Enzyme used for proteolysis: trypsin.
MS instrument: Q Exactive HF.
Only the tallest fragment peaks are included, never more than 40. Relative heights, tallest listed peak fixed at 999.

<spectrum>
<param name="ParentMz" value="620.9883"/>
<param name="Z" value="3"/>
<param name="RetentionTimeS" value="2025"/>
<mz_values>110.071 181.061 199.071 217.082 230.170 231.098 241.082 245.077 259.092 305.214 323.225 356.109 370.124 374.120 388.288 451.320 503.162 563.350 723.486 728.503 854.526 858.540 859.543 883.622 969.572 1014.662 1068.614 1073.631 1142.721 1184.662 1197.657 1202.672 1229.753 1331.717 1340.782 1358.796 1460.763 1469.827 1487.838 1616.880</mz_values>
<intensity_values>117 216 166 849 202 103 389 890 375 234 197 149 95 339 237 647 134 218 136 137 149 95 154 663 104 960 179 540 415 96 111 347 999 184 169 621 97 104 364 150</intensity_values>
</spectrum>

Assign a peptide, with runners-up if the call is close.
DEEEESQMK[+304.2071]K[+304.2071] (99%)

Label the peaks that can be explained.
- 217.082: a2
- 231.098: internal EE-CO
- 241.082: internal EE-H2O
- 245.077: b2
- 259.092: internal EE
- 305.214: intact tag
- 356.109: b3-H2O
- 374.120: b3
- 451.320: y1
- 503.162: b4
- 563.350: y4-NH3 2+
- 883.622: y2
- 1014.662: y3
- 1142.721: y4
- 1229.753: y5
- 1340.782: y6-H2O
- 1358.796: y6
- 1469.827: y7-H2O
- 1487.838: y7
- 1616.880: y8